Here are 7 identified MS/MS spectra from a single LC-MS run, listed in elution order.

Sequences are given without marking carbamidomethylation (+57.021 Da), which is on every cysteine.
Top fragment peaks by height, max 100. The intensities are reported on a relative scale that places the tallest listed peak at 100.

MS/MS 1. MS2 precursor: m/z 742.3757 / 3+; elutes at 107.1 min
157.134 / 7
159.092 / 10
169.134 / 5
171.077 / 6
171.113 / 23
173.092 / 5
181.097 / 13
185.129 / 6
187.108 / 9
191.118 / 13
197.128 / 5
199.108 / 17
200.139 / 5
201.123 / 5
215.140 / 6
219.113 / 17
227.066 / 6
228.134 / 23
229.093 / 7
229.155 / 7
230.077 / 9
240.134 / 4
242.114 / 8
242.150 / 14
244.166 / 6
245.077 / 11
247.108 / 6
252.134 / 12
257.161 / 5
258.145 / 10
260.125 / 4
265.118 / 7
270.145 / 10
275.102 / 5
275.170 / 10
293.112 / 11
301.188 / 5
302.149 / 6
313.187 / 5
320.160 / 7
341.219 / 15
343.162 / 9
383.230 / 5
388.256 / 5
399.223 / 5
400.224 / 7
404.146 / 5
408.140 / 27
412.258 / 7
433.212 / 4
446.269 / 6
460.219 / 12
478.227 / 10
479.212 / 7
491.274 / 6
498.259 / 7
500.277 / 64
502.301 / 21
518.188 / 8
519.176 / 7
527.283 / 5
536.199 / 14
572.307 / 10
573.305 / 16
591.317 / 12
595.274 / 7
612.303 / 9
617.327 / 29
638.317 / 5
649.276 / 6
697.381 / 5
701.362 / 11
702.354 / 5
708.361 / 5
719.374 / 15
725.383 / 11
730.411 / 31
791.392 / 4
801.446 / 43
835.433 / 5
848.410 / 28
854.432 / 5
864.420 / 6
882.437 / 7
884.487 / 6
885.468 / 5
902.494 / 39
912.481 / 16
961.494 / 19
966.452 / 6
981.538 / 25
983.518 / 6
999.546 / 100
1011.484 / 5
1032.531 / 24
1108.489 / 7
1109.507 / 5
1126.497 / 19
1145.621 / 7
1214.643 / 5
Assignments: y2 +QK (275.170), y3 +L (388.256), y4 +N (502.301), y5 +D (617.327), y6 +I (730.411), y7 +A (801.446), y8 +T (902.494), y9 +P (999.546), y9++ (500.277), b2 +FA (219.113), b3 +T (320.160), b5 +SA (478.227), b6 +L (591.317), b7 +Q (719.374), b8 +Y (882.437), b9 +E (1011.484), b10 +D (1126.497), y2-H2O (257.161), y2-NH3 (258.145), y8-H2O (884.487), y8-NH3 (885.468), y9-H2O (981.538), y9-H2O++ (491.274), b3-H2O (302.149), b5-H2O (460.219), b6-H2O (573.305), b7-H2O (701.362), b7-NH3 (702.354), b8-H2O (864.420), b10-H2O (1108.489), a2 (191.118), int. AL-CO (157.134), int. VP-CO (169.134), int. PT-CO (171.113), int. AT (173.092), int. PT-H2O (181.097), int. AL (185.129), int. VP (197.128), int. PT (199.108), int. NL-CO (200.139), int. ED-H2O (227.066), int. NL (228.134), int. DN (230.077), int. ATS-H2O (242.114), int. LQ (242.150), int. ED (245.077), int. PTA-H2O (252.134), int. ATS (260.125), int. YE-CO (265.118), int. PTA (270.145), int. YE-H2O (275.102), int. YE (293.112), int. ALQ (313.187), int. IDN (343.162), int. PTAI (383.230), int. YED (408.140), int. PTAID (498.259), int. QYED (536.199), int. PTAIDN (612.303)
Hits:
1) FATSALQYEDVPTAIDNLQK picked at isotope +1 (0.99)
Mods: none
Cleavages seen: 16 of 19

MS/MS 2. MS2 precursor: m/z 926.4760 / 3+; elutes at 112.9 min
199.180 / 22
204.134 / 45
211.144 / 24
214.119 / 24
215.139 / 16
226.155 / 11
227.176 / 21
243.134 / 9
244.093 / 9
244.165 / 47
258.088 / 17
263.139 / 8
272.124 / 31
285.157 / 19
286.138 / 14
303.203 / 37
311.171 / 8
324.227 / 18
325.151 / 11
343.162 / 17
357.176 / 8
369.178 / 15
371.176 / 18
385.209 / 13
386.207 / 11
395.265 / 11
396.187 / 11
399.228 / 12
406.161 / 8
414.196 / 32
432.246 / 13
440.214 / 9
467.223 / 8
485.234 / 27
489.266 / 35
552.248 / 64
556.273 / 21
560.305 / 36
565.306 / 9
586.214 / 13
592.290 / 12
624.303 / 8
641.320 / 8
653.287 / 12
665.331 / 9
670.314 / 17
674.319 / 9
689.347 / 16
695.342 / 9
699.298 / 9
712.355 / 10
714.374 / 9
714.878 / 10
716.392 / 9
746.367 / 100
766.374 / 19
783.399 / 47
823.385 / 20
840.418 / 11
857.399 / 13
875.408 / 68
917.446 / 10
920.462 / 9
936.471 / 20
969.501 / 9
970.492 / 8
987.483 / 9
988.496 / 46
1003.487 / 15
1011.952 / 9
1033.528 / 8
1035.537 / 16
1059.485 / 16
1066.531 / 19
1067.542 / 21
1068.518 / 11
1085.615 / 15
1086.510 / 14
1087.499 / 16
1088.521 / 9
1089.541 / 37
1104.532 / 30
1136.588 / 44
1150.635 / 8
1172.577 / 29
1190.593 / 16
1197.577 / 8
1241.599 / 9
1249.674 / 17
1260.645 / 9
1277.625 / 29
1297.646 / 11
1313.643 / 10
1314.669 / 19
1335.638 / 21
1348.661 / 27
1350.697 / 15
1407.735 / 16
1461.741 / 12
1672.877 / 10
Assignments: y2 +GK (204.134), y3 +V (303.203), y4 +E (432.246), y5 +G (489.266), y6 +A (560.305), y7 +E (689.347), y8 +G (746.367), y9 +E (875.408), y10 +L (988.496), y11 +T (1089.541), y12 +T (1190.593), y13 +S (1277.625), y14 +A (1348.661), y15 +I (1461.741), b3 +AAA (214.119), b4 +A (285.157), b5 +E (414.196), b6 +A (485.234), b7 +A (556.273), b8 +N (670.314), b9 +L (783.399), b10 +G (840.418), b11 +Y (1003.487), b12 +T (1104.532), b14 +PI (1314.669), y9-H2O (857.399), y10-H2O (970.492), y12-H2O (1172.577), b5-H2O (396.187), b6-H2O (467.223), b8-NH3 (653.287), b9-NH3 (766.374), b12-NH3 (1087.499), b14-NH3 (1297.646), a5 (386.207), int. II-CO (199.180), int. PI (211.144), int. TL (215.139), int. II (227.176), int. LE (243.134), int. AAE (272.124), int. GEV (286.138), int. PII (324.227), int. AAAE (343.162), int. AGEV (357.176), int. PIIA (395.265)
Hits:
1) AAAAEAANLGYTPIIASTTLEGEAGEVGK picked at isotope +2 (0.99)
Mods: none
Cleavages seen: 24 of 28

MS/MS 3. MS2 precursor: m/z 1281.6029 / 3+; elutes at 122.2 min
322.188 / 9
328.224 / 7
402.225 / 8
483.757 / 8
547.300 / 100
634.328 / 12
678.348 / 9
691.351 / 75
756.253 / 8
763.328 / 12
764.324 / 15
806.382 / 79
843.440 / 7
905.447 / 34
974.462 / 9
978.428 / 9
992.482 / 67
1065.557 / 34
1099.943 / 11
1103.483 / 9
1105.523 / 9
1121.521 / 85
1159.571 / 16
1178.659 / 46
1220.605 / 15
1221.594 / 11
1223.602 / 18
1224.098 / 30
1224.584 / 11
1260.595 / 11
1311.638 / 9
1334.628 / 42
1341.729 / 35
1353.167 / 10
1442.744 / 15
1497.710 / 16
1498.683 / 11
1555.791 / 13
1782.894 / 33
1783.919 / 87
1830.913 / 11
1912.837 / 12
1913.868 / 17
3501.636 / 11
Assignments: y2 +FR (322.188), y5 +PGA (547.300), y6 +S (634.328), y7 +G (691.351), y8 +D (806.382), y9 +V (905.447), y10 +S (992.482), y11 +E (1121.521), y12 +V (1220.605), y13 +N (1334.628), y14 +Y (1497.710), y18 (1912.837), b3 +LLT (328.224), b10 (1178.659), b11 +Y (1341.729), b16 (1830.913), y10-H2O (974.462)
Hits:
1) LLTMLNLHEIYTGTDDVNGDEYNVESVDGSPGAFR picked at isotope +1 (0.98)
Mods: none
Cleavages seen: 16 of 34

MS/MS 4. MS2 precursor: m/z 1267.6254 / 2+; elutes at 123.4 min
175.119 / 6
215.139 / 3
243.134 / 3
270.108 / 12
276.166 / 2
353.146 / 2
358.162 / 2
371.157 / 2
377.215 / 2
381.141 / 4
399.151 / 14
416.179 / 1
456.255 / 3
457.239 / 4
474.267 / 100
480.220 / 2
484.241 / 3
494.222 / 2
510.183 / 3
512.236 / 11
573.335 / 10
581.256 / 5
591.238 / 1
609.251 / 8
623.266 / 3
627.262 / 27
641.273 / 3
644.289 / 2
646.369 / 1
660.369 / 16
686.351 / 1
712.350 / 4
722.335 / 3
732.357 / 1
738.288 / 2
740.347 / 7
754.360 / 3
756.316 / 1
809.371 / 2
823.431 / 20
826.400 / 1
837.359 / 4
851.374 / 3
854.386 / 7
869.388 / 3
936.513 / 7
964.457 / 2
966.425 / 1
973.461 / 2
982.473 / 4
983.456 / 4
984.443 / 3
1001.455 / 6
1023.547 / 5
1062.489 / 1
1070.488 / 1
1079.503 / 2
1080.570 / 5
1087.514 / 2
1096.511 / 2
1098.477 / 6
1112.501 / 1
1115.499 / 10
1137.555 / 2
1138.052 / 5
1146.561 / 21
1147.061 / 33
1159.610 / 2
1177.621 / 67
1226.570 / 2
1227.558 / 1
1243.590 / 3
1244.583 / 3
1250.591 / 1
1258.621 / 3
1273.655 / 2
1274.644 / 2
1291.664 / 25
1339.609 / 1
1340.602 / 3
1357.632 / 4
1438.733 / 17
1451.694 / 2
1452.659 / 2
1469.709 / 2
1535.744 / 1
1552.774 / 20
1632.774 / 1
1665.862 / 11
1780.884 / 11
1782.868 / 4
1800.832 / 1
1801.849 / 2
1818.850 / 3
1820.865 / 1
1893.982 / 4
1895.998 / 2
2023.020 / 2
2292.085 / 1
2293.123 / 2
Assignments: y1 +R (175.119), y2 +T (276.166), y3 +T (377.215), y4 +P (474.267), y5 +V (573.335), y6 +S (660.369), y7 +Y (823.431), y8 +I (936.513), y9 +S (1023.547), y10 +G (1080.570), y11 +P (1177.621), y12 +N (1291.664), y13 +F (1438.733), y14 +N (1552.774), y15 +L (1665.862), y16 +D (1780.884), y17 +L (1893.982), y18 +E (2023.020), y21++ +PGD (1146.561), b2 +LE (243.134), b5 +PGD (512.236), b6 +E (641.273), b7 +L (754.360), b8 +D (869.388), b9 +L (982.473), b10 +N (1096.511), b11 +F (1243.590), b12 +N (1357.632), y4-H2O (456.255), y4-NH3 (457.239), y11-H2O (1159.610), y12-H2O (1273.655), y12-NH3 (1274.644), y14-NH3 (1535.744), y21-H2O++ (1137.555), y21-NH3++ (1138.052), b5-H2O (494.222), b6-H2O (623.266), b8-H2O (851.374), b9-H2O (964.457), b11-NH3 (1226.570), b12-H2O (1339.609), b12-NH3 (1340.602), a2 (215.139), a5 (484.241), prec-H2O++ (1258.621), int. PGD (270.108), int. DEL (358.162), int. EPGD (399.151), int. PGDELD (627.262), y21++ isotope (1147.061), b11 isotope (1244.583)
Hits:
1) LEPGDELDLNFNPGSIYSVPTTR (0.99)
Mods: none
Cleavages seen: 19 of 22
Specificity: one end was not made by the enzyme

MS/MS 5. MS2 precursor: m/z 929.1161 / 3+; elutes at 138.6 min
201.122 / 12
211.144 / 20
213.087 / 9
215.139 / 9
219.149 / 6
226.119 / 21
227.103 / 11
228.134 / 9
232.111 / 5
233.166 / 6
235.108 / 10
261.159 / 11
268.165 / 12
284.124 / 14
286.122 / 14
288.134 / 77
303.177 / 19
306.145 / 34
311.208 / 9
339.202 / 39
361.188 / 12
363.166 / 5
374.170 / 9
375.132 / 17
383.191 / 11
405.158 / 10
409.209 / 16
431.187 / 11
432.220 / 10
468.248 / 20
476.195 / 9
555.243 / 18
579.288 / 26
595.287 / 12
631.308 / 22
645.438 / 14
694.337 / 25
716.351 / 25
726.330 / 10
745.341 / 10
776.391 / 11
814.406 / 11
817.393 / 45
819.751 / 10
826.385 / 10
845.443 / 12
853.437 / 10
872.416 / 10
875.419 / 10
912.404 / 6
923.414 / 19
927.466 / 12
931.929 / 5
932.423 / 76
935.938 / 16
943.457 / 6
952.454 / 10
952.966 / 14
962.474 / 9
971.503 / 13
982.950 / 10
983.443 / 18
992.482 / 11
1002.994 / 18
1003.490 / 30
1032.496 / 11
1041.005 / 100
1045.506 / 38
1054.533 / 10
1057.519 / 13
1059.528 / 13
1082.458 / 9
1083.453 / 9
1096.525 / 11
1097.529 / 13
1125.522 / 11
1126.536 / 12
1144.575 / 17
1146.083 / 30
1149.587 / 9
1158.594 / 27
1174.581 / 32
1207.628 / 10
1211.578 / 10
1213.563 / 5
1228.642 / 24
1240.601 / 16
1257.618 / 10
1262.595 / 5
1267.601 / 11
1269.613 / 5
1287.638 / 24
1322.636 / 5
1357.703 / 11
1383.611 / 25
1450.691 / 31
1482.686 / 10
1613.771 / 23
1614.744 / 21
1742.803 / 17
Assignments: y2 +QR (303.177), y3 +E (432.220), y4 +F (579.288), y5 +H (716.351), y6 +T (817.393), y6++ (409.209), y7 +D (932.423), y8 +I (1045.506), y9 +L (1158.594), y10 +E (1287.638), y11 +Y (1450.691), y12 +Y (1613.771), y13 +E (1742.803), y14++ +Q (935.938), y15++ +L (992.482), y16++ +P (1041.005), y17++ +L (1097.529), y18++ +P (1146.083), y19++ +G (1174.581), b3 +ASF (306.145), y10-H2O (1269.613), y16-NH3++ (1032.496), b3-H2O (288.134), b5-H2O (476.195), int. PL (211.144), int. SF (235.108), int. GPL (268.165), int. MGP (286.122), int. PLQ (339.202), int. PLQE (468.248), int. PLQEY (631.308)
Hits:
1) ASFMGPLPLQEYYELIDTHFEQR picked at isotope +1 (0.99)
Mods: none
Cleavages seen: 19 of 22

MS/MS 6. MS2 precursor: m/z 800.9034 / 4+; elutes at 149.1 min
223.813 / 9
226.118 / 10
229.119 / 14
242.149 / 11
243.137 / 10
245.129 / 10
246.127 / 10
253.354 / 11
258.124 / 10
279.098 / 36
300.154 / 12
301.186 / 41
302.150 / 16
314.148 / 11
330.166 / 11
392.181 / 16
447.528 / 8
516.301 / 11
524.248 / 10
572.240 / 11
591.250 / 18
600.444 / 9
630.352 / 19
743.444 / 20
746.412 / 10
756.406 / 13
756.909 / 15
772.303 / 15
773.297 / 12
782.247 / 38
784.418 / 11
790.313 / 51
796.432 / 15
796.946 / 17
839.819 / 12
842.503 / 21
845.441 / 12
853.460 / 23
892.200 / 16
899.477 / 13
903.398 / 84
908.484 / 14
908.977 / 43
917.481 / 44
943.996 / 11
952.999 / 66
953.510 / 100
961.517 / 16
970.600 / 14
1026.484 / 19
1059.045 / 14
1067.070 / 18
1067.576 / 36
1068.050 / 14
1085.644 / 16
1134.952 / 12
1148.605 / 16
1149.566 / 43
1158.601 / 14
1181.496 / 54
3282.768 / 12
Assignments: y5 (630.352), y6 +L (743.444), y7 +V (842.503), y8 +K (970.600), y9 +D (1085.644), y13++ (796.432), y14++ +N (853.460), y15++ +Q (917.481), y16++ +A (952.999), y18++ +DL (1067.070), y19++ +Y (1148.605), b5 (572.240), b7 +MS (790.313), b8 +L (903.398), b10 +YD (1181.496), b10++ (591.250), y15-H2O++ (908.484), y15-NH3++ (908.977), y16-H2O++ (943.996), b7-H2O (772.303), b7-NH3 (773.297), int. DL (229.119), int. YD (279.098), int. DLA (300.154), int. AQN (314.148), int. LYD (392.181), y18++ isotope (1067.576)
Hits:
1) ENRGDMSLYDLAQNTEYLDKVLNEVLR picked at isotope +2 (0.99)
Mods: none
Cleavages seen: 14 of 26

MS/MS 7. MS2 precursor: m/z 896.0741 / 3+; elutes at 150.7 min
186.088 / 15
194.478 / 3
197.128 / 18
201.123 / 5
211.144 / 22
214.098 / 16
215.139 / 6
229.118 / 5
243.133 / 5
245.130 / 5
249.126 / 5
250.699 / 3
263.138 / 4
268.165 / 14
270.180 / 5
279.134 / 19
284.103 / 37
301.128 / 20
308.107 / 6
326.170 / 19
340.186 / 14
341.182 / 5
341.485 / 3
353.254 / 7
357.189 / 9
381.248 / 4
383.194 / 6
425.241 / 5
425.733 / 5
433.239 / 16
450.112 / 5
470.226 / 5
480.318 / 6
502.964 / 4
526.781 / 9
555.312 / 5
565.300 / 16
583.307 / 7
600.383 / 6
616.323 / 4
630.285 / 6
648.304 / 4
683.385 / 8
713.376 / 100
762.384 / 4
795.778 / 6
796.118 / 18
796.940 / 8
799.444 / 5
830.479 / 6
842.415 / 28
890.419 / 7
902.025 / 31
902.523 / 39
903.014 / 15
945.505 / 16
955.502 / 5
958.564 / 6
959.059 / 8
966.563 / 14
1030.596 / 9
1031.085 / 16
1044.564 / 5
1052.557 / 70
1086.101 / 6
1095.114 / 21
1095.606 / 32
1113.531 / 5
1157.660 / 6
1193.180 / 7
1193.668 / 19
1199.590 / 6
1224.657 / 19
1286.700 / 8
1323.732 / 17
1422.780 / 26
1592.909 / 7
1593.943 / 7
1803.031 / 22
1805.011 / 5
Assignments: y5 (616.323), y6 +P (713.376), y6++ (357.189), y7 +E (842.415), y8 +I (955.502), y9 +P (1052.557), y9++ (526.781), b6 (648.304), b8 +LE (890.419), b6-H2O (630.285), int. PIE (340.186), int. CEC (450.112)
Hits:
1) DGQFSLLEFCECFPIEPPCLAR picked at isotope +1 (0.90)
Mods: only the fixed ones
Cleavages seen: 7 of 21

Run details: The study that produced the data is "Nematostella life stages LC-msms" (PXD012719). Derived from Nematostella vectensis. Protease: trypsin. MS instrument: Q Exactive | fragmentation: HCD.